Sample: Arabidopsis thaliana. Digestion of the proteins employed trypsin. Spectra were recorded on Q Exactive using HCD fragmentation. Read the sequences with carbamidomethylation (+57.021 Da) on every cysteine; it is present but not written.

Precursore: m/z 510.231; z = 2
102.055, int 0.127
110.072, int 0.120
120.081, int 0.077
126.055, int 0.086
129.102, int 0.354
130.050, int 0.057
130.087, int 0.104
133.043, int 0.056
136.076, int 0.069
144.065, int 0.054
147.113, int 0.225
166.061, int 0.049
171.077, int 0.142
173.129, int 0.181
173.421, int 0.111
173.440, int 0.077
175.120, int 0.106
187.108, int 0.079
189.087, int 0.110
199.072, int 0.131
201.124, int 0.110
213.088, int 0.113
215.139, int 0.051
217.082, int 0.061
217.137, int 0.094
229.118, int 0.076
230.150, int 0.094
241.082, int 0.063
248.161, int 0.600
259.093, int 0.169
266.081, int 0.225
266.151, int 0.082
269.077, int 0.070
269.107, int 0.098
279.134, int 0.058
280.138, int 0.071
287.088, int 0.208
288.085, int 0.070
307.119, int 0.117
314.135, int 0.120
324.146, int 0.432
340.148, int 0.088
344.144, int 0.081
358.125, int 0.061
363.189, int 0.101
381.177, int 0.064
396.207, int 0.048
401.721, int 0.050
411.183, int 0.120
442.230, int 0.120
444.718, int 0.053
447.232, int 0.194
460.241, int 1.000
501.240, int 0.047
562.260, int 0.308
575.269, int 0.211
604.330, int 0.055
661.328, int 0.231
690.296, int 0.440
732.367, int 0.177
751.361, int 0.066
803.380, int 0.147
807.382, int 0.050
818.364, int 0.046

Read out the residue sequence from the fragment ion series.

Charge 2+ and m/z 510.231 put the neutral mass of the precursor at 1018.447 Da.

y ions read from the C-terminal end; the starting point is water plus a proton (19.018):
y1 147.113: +128.095 = K
y2 248.161: +101.048 = T
y3 363.189: +115.028 = D
y4 460.241: +97.052 = P
y5 575.269: +115.028 = D
y6 690.296: +115.027 = D
y7 803.380: +113.084 = L/I
Step from the last y ion to MH+: 216.07 = a gap that may be D + T, or E + S (this step gives no order)

These steps get as far as <216.07>LDDPDTK, leaving the gaps open. I and L are not distinguished.

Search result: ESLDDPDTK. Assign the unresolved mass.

216.07: ES, 216.075 by calculation
Its calculated mass is 1018.445 Da, and the precursor gives 1018.447.

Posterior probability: 99%
Interpreted peaks: a1 = 102.055, y1-H2O = 129.102, y1-NH3 = 130.087, y1 = 147.113, a2 = 189.087, b2-H2O = 199.072, b2 = 217.082, y2-H2O = 230.150, y2 = 248.161, y5-H2O++ = 279.134, int(PDT) = 314.135, int(LDD) = 344.144, y3 = 363.189, y4-H2O = 442.230, y4 = 460.241, y5 = 575.269, y6 = 690.296, y7 = 803.380